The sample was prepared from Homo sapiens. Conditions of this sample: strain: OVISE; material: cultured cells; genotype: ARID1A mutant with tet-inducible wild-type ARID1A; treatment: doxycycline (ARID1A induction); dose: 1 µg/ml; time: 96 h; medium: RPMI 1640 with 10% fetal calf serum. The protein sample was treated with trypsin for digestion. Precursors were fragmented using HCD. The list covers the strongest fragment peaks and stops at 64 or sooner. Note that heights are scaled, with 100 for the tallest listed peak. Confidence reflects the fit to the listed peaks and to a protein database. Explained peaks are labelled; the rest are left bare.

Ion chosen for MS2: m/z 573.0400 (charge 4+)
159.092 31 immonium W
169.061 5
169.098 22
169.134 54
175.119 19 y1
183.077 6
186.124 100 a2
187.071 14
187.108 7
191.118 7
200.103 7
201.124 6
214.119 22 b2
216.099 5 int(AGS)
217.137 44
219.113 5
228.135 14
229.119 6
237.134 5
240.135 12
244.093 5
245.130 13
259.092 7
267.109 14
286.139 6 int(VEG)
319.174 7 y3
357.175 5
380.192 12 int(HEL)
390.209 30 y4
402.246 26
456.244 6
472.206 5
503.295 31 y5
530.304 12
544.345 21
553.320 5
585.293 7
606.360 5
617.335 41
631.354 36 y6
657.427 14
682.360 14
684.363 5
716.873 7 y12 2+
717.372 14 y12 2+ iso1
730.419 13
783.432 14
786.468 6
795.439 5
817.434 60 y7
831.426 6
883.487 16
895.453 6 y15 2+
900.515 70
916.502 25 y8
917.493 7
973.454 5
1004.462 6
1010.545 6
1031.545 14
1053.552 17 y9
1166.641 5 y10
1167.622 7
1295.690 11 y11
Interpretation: NVEGVEEVHELHVWQLAGSR isolated at M+1
Conf.: 90%
Molecular formula: C100H154N30O32; Theoretical neutral mass: 2287.1345 Da; Cleavages seen: 13 of 19; Protein's organism: Homo sapiens; Precursor neutral mass: 2288.131 Da (M+1 peak)